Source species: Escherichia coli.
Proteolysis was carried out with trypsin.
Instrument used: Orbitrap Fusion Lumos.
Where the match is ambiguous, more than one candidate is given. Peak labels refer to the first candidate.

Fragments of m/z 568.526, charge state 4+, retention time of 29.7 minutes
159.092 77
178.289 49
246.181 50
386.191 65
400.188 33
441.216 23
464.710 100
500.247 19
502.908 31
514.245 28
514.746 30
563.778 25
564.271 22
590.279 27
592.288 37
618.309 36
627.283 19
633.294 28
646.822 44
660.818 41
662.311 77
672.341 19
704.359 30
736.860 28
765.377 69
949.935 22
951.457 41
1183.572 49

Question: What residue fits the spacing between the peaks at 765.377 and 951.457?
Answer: The peaks are 186.080 apart, matching tryptophan (W) with residue mass 186.079.

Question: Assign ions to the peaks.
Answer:
- 159.09: imm W
- 246.18: y_2
- 400.19: b_7^2+
- 464.71: b_8^2+
- 502.91: b_13^3+
- 514.25: b_9^2+
- 514.75: b_9^2+ isotope
- 563.78: b_10^2+
- 564.27: precursor-NH3^4+
- 592.29: b_11^2+
- 618.31: y_5
- 660.82: b_12^2+
- 662.31: b_6
- 672.34: y_11^2+
- 736.86: y_12^2+
- 765.38: y_6
- 951.46: y_7
- 1183.57: b_11

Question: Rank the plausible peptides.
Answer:
* VRMSMGHEVVGHWFNEEVK [99%]

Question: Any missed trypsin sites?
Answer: 1 missed, following R2.

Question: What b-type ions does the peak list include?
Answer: b6, b7, b8, b9, b10, b11, b12 and b13.